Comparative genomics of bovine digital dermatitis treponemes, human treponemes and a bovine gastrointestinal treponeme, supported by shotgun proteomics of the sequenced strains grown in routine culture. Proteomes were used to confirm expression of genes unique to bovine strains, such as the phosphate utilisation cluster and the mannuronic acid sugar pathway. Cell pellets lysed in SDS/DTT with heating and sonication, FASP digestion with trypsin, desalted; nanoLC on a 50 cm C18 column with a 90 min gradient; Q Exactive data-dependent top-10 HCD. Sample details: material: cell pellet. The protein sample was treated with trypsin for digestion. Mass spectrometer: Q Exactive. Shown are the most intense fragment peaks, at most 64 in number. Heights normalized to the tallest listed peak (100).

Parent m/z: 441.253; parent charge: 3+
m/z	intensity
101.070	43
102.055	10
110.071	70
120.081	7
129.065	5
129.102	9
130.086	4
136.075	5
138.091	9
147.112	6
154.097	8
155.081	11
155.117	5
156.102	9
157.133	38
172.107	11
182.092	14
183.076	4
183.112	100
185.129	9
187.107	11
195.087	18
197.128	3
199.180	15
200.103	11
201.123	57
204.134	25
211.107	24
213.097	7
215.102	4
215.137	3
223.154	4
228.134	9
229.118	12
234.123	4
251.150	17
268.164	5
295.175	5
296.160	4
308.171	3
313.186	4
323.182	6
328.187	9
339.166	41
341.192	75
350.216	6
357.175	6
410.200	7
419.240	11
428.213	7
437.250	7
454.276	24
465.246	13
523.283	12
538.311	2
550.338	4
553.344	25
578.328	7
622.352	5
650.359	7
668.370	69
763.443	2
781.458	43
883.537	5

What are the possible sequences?
EVQAIIDVLHGK
Chance of being right: 0.99

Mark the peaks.
immonium Q at 101.070; a1 at 102.055; immonium H at 110.071; y1-H2O at 129.102; y1-NH3 at 130.086; y1 at 147.112; internal AI-CO at 157.133; internal QA-CO at 172.107; internal AI at 185.129; y2-NH3 at 187.107; internal HG at 195.087; internal QA at 200.103; a2 at 201.123; y2 at 204.134; b2-H2O at 211.107; internal DV at 215.102; internal LH-CO at 223.154; internal VQ at 228.134; b2 at 229.118; internal LH at 251.150; internal LHG at 308.171; internal QAI at 313.186; y3-H2O at 323.182; internal IDV at 328.187; b3-H2O at 339.166; y3 at 341.192; internal VLH at 350.216; b3 at 357.175; b4-H2O at 410.200; b4 at 428.213; y4-NH3 at 437.250; y4 at 454.276; internal DVLH at 465.246; b5-H2O at 523.283; y10-H2O++ at 538.311; y5 at 553.344; y6-H2O at 650.359; y6 at 668.370; y7-H2O at 763.443; y7 at 781.458